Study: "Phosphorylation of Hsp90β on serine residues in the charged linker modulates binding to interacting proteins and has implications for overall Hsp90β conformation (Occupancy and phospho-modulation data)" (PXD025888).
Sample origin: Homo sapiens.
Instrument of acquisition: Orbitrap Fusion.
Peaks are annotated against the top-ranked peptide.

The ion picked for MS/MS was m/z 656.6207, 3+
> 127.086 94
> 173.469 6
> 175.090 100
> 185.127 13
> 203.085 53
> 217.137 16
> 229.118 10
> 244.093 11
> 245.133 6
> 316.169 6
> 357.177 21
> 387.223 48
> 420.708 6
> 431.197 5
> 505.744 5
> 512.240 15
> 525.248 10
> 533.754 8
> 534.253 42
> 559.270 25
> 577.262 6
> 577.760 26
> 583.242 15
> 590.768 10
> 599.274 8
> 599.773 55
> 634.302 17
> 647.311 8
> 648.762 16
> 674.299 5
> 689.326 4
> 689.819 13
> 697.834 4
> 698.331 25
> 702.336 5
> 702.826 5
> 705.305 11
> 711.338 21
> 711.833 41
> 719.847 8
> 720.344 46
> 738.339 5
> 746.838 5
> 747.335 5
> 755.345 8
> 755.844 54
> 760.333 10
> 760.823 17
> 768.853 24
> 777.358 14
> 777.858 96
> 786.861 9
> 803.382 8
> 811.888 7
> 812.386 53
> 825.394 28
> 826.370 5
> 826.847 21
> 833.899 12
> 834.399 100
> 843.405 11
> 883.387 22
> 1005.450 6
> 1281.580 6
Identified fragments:
185.127,y1
387.223,y3
674.299,y6
420.708,y7^2+
583.242,y10^2+
648.762,y11^2+
826.847,y14^2+
883.387,y15^2+
203.085,b2
316.169,b3
431.197,b4
803.382,b7
505.744,y9-H3PO4^2+
534.253,y10-H3PO4^2+
599.773,y11-H3PO4^2+
720.344,y13-H3PO4^2+
760.333,y13-H2O^2+
760.823,y13-NH3^2+
777.858,y14-H3PO4^2+
834.399,y15-H3PO4^2+
175.090,a2
217.137,internal-ML-CO
229.118,internal-LD
244.093,internal-DQ
245.133,internal-ML
357.177,internal-LDQ
Putative peptide: AMLDQLMGTS(+79.97)R(+10.01)DGDTTR(+10.01)
Match confidence: fair, 75%
Competing matches: AMLDQLMGT(+79.97)SR(+10.01)DGDTTR(+10.01) - speculative, 25%
The fragments leave the site open.
Observed mass: 1966.840 Da